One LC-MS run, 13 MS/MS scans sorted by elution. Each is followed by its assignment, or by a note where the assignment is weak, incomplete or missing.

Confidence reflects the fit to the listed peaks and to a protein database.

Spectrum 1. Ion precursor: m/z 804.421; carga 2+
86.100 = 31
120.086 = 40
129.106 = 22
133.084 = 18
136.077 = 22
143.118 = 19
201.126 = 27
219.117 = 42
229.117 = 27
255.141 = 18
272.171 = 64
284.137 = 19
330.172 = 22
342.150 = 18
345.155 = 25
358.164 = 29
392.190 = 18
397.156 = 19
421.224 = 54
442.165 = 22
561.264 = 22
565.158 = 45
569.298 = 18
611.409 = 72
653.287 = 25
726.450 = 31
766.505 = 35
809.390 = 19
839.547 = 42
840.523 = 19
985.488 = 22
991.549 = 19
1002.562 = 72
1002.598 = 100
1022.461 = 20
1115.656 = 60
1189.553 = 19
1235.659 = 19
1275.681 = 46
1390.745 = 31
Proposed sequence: FANC[Carbamidomethyl]LYLDLILPR, probability 0.90
Ions assigned: {"272.17": "y2", "726.45": "y6", "1002.60": "y8", "255.14": "y2-NH3", "136.08": "Imm-Y"}

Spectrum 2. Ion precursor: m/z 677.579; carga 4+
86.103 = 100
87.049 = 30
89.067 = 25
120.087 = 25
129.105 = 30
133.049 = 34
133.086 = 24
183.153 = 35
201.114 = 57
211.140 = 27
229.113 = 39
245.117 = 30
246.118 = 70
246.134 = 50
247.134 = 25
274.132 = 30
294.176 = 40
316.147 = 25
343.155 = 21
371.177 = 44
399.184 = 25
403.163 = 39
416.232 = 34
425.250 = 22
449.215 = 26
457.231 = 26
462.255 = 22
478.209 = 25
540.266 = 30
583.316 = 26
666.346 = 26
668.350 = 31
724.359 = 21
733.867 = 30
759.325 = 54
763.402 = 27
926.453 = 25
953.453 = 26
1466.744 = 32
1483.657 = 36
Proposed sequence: C[Carbamidomethyl]IELNEPIC[Carbamidomethyl]ILEDDITLKEDFK, probability 0.60; other, probability 0.40
Ions assigned: {"294.18": "y2", "666.35": "y5", "403.16": "b3", "759.33": "b6", "724.36": "y12-H2O^2"}

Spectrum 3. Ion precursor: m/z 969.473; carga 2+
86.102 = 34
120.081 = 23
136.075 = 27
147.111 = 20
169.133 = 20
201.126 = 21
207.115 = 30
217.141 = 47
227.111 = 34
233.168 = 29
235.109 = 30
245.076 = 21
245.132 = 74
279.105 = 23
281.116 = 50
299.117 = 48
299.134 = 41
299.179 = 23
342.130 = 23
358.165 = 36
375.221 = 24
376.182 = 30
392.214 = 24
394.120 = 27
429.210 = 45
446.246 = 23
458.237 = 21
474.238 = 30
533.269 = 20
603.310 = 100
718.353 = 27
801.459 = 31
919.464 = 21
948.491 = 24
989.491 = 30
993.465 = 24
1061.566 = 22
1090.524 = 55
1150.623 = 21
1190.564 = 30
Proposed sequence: IMLFDEVTASLDPEMVK, probability 0.90
Ions assigned: {"147.11": "y1", "603.31": "y5", "718.35": "y6", "989.49": "y9", "1090.52": "y10", "245.13": "b2", "217.14": "a2", "376.18": "int LFD", "120.08": "Imm-F"}

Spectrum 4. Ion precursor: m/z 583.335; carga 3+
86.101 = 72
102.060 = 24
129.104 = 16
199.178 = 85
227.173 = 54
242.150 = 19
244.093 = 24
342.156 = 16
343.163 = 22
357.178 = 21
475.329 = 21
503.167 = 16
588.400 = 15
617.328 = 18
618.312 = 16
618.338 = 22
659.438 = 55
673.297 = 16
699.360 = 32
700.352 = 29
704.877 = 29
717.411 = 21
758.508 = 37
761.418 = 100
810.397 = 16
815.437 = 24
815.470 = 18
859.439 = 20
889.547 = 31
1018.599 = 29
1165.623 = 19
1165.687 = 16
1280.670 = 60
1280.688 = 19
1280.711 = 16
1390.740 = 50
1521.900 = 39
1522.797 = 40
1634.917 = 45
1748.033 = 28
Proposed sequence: LLLQDFEMVALSLKK, probability 0.99
Ions assigned: {"475.33": "y4", "588.40": "y5", "659.44": "y6", "758.51": "y7", "889.55": "y8", "1018.60": "y9", "1165.69": "y10", "1280.69": "y11", "704.88": "y12^2", "761.42": "y13^2", "1634.92": "y14", "227.17": "b2", "1390.74": "y12-H2O", "199.18": "a2", "242.15": "int LQ", "244.09": "int QD", "357.18": "int LQD"}

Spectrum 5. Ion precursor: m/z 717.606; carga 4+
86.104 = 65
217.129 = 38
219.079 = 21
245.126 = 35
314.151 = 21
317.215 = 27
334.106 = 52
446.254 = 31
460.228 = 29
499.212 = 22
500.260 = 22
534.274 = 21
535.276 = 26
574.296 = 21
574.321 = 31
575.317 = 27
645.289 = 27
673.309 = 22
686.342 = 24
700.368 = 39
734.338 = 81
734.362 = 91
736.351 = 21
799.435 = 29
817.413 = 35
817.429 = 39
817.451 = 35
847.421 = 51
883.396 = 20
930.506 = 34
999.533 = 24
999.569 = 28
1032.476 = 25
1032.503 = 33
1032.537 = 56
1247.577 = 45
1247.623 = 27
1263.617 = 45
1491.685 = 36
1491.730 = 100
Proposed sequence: LPSVSFSVISMDLPFSQGQIC[Carbamidomethyl]GAEGIK, probability 0.90
Ions assigned: {"317.22": "y3", "446.25": "y4", "574.32": "y6", "734.36": "y7", "847.42": "y8", "1032.50": "y10", "1247.62": "y12", "1491.73": "y14", "817.45": "b8", "1263.62": "b12", "700.37": "b7-H2O", "799.44": "b8-H2O", "999.57": "b10-H2O", "334.11": "int SMD"}

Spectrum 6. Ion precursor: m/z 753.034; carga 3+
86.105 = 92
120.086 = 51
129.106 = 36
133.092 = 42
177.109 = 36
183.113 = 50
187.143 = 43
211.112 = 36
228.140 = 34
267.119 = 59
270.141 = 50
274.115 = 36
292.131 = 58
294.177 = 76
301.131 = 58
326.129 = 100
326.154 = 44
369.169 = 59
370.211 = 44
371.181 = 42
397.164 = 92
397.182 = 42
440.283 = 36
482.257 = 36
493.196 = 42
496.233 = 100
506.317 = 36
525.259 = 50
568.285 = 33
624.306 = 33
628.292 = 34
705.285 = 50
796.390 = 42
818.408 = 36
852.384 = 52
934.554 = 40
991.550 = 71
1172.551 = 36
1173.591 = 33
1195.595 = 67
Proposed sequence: [Gln->pyro-Glu]-QVDAVMSNSFGFGGTNGVVIFK, probability 0.90
Ions assigned: {"294.18": "y2", "934.55": "y9", "991.55": "y10", "211.11": "b2", "326.13": "b3", "397.16": "b4", "496.23": "b5", "183.11": "a2", "369.17": "a4"}

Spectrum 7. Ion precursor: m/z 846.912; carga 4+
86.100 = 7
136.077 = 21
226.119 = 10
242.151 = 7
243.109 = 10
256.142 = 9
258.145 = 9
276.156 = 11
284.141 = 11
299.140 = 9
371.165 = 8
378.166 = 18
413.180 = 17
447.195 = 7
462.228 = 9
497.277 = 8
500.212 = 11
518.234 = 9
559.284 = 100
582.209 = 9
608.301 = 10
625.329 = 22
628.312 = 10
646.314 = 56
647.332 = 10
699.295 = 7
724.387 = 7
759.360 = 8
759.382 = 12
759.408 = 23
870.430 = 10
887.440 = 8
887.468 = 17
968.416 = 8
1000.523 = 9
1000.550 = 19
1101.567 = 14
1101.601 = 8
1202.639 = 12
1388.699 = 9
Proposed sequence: VDYYGTPTALNQVGSVMSLDATTLQISPWEK, probability 0.45; VDYYGTPTALNQVGSVMSLDATTIQISPWEK, probability 0.45
These differ only by I and L, which have the same mass.
Ions assigned (best match): {"276.16": "y2", "462.23": "y3", "559.28": "y4", "646.31": "y5", "759.41": "y6", "887.47": "y7", "1000.55": "y8", "1101.60": "y9", "1202.64": "y10", "1388.70": "y12", "378.17": "b3", "699.30": "b6", "258.15": "y2-H2O", "628.31": "y5-H2O", "870.43": "y7-NH3", "242.15": "int LQ", "243.11": "int NQ", "256.14": "int PW-CO", "284.14": "int PW", "413.18": "int PWE", "500.21": "int SPWE", "625.33": "int PTALNQ", "136.08": "Imm-Y"}

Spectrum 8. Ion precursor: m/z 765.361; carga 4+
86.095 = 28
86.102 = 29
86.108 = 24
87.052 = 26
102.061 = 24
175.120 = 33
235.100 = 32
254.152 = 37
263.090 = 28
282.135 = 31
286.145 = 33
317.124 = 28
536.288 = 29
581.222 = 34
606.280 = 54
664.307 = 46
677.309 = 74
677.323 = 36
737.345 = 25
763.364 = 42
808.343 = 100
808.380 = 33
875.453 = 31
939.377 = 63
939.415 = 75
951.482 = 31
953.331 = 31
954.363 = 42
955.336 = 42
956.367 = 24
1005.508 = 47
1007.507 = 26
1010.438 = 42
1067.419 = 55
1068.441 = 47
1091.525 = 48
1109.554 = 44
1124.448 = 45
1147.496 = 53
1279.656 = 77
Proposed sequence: GVELSNHLTSAVALIGDEQNAMMANWMR, probability 0.90
Ions assigned: {"175.12": "y1", "606.28": "y4", "677.32": "y5", "939.42": "y7", "1010.44": "y8", "286.15": "b3", "737.35": "b7", "951.48": "b9", "1109.55": "b11", "1279.66": "b13", "86.10": "Imm-L/I"}

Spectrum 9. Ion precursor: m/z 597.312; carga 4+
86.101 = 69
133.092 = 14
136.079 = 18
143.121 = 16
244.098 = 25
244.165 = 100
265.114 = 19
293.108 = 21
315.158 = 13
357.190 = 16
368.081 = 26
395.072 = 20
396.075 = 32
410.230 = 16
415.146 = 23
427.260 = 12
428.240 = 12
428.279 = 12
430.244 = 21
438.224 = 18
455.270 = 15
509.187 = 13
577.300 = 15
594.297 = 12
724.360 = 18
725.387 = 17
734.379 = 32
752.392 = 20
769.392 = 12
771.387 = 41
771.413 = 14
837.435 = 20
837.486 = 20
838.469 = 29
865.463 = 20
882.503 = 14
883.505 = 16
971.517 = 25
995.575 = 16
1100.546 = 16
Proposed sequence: GLGNILSNIIYEESLNNNAIPK, probability 0.90
Ions assigned: {"244.17": "y2", "428.28": "y4", "883.51": "y8", "455.27": "b5", "882.50": "b9", "995.58": "b10", "752.39": "b8-NH3", "865.46": "b9-NH3", "509.19": "int YEES"}

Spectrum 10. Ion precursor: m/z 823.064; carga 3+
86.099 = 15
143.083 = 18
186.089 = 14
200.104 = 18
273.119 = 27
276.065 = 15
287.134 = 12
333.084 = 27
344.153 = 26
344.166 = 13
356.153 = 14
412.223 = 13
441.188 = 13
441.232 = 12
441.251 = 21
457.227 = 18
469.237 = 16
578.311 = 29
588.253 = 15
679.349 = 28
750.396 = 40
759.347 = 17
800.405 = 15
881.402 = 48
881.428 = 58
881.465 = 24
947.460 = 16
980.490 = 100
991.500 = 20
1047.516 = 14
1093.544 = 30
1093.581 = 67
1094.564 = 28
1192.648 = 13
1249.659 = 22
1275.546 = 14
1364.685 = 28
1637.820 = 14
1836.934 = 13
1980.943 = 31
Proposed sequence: AAGSSLSGQAIC[Carbamidomethyl]DGVLVMATHFFK, probability 0.99
Ions assigned: {"441.25": "y3", "578.31": "y4", "679.35": "y5", "750.40": "y6", "881.43": "y7", "980.49": "y8", "1093.58": "y9", "1192.65": "y10", "1249.66": "y11", "1364.69": "y12", "1637.82": "y14", "1836.93": "y16", "947.46": "y17^2", "1980.94": "y18", "1047.52": "y19^2", "143.08": "b2", "200.10": "b3", "287.13": "b4", "759.35": "b9", "1275.55": "b14", "356.15": "b5-H2O", "469.24": "b6-H2O", "273.12": "int SGQ", "276.07": "int C[Carbamidomethyl]D", "333.08": "int C[Carbamidomethyl]DG", "344.15": "int SGQA", "441.19": "int MATH", "86.10": "Imm-L/I"}

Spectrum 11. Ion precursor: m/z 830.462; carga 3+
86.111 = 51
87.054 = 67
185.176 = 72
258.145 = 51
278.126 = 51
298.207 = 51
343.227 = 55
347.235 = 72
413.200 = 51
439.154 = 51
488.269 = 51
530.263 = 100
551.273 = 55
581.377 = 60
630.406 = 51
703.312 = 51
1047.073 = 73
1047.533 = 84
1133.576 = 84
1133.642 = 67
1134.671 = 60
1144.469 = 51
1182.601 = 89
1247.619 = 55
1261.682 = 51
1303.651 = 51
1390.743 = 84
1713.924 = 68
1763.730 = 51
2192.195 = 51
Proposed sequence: LALVYDTPLLEKPLEIIETYR, probability 0.60; other, probability 0.40
Ions assigned: {"1133.64": "y9", "1390.74": "y11", "1047.07": "y17^2", "2192.20": "y18", "298.21": "b3"}

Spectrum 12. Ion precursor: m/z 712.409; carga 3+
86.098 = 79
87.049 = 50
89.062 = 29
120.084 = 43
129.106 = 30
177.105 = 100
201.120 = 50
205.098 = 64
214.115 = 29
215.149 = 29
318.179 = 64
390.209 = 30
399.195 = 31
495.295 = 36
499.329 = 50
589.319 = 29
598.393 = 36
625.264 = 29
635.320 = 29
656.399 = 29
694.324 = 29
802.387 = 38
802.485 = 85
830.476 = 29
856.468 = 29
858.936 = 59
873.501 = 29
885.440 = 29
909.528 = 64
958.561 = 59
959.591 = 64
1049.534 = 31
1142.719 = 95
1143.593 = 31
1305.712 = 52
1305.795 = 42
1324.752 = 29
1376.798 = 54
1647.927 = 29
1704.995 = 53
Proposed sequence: GFILGSALAYALGVGFVPVRK, probability 0.99
Ions assigned: {"499.33": "y4", "598.39": "y5", "802.49": "y7", "958.56": "y9", "1142.72": "y11", "1376.80": "y13", "1647.93": "y16", "1705.00": "y17", "909.53": "y18^2", "205.10": "b2", "318.18": "b3", "830.48": "b9", "177.11": "a2", "214.12": "int GVG", "86.10": "Imm-L/I", "120.08": "Imm-F"}

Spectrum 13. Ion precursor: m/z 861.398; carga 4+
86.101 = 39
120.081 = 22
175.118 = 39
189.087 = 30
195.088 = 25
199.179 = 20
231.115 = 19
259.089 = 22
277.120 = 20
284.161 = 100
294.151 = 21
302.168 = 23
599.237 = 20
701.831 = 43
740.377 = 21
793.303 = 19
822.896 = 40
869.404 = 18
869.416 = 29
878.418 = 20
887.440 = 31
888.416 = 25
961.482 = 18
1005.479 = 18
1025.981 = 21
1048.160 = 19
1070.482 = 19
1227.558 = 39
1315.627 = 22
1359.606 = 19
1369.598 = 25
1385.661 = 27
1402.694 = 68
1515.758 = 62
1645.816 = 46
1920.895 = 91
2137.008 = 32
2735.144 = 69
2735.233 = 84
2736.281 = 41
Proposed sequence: STIIVGHPEENESEFEELSAFLDEFRFDR, probability 0.90
Ions assigned: {"175.12": "y1", "740.38": "y5", "869.42": "y6", "1315.63": "y10", "1402.69": "y11", "701.83": "y11^2", "1515.76": "y12", "822.90": "y13^2", "887.44": "y14^2", "1920.90": "y15", "2137.01": "y17", "2735.23": "y22", "189.09": "b2", "302.17": "b3", "1227.56": "y9-NH3", "1385.66": "y11-NH3", "878.42": "y14-H2O^2", "1359.61": "y22-NH3^2", "284.16": "b3-H2O", "195.09": "int GH", "259.09": "int EE", "120.08": "Imm-F"}

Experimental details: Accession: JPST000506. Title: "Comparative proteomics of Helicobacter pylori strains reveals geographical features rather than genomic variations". Proteins were cut into peptides with trypsin.